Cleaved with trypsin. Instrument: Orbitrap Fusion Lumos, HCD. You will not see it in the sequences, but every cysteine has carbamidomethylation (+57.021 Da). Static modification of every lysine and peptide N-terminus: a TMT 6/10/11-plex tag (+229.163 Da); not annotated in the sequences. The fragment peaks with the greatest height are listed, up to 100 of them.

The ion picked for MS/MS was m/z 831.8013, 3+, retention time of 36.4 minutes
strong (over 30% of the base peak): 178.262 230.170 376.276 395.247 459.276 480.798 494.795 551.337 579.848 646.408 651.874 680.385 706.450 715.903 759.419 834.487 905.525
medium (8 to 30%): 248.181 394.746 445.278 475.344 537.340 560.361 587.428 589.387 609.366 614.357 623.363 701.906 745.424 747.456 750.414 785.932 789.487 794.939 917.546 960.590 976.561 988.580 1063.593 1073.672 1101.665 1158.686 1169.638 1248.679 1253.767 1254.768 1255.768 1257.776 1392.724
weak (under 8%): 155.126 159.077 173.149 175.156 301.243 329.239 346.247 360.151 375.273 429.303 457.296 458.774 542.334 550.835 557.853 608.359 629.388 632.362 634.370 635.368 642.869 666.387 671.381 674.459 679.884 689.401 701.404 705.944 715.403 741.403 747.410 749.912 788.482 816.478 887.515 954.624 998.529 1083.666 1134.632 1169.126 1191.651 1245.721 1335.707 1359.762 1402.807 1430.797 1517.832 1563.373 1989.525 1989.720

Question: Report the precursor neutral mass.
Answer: The calculation (m/z − 1.00728) × 3 returns 2492.382 Da.

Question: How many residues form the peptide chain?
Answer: Residue count: 20.

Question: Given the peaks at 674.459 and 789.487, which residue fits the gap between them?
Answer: Taking the difference yields 115.028, in agreement with aspartate (D), residue mass 115.027.

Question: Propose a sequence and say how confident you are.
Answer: KSDQALGSGGASAASTGNVK 99%

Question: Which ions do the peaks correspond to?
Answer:
mz,ion
376.276,y1
475.344,y2
589.387,y3
646.408,y4
747.456,y5
834.487,y6
905.525,y7
976.561,y8
1063.593,y9
1134.632,y10
1191.651,y11
1248.679,y12
1335.707,y13
1392.724,y14
587.428,b1
674.459,b2
789.487,b3
395.247,b3++
917.546,b4
459.276,b4++
988.580,b5
494.795,b5++
1101.665,b6
551.337,b6++
1158.686,b7
579.848,b7++
1245.721,b8
623.363,b8++
651.874,b9++
1359.762,b10
680.385,b10++
1430.797,b11
715.903,b11++
1517.832,b12
759.419,b12++
794.939,b13++
816.478,y6-H2O
887.515,y7-H2O
542.334,b6-H2O++
614.357,b8-H2O++
642.869,b9-H2O++
671.381,b10-H2O++
750.414,b12-H2O++
785.932,b13-H2O++
960.590,a5
1073.672,a6
1402.807,a11
159.077,internal AS
360.151,internal STGN
230.170,tag ion

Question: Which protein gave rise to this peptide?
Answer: LOW QUALITY PROTEIN: regulatory factor X-associated protein isoform X2 (Rfxap, A0A9J7H9W6), residues 162 to 181; number of other genes with the same peptide: 2.